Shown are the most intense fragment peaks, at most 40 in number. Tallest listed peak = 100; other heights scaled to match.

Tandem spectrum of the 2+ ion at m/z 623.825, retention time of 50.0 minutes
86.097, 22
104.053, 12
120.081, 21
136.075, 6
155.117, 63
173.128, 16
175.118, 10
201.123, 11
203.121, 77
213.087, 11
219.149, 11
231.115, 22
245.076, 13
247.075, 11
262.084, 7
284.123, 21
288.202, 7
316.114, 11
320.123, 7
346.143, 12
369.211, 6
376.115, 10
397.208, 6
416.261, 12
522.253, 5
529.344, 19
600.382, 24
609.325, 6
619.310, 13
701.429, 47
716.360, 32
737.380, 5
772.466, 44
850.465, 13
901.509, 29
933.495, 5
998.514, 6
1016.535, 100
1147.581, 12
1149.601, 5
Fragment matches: 86.097 imm(L/I); 104.053 imm(M); 175.118 y1; 203.121 a2; 231.115 b2; 245.076 int DE; 247.075 int MD; 288.202 y2; 316.114 int DEA; 346.143 b3; 376.115 int MDE; 416.261 y3; 529.344 y4; 600.382 y5; 701.429 y6; 772.466 y7; 901.509 y8; 1016.535 y9; 1147.581 y10
Likeliest peptide: VMDEATALQLR [almost certain, 99%]
Molecular formula: C52H91N15O18S
Monoisotopic mass: 1245.6387 Da
Cleavages seen: 10 of 10
Taxon: Homo sapiens
Stretches of unproven order: none

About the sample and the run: Species of origin: Homo sapiens. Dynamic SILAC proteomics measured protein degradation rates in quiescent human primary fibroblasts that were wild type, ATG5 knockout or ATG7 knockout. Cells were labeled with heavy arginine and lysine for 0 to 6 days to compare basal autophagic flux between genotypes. Experimental condition: strain: HCA2-hTert; material: primary fibroblasts; genotype: ATG7 knockout; treatment: heavy SILAC labeling (13C6 Arg, 13C6 Lys); time: 4 days of labeling; medium: SILAC MEM with 15% dialyzed FBS; setting: confluent quiescent culture. The peptide ions were fragmented by HCD.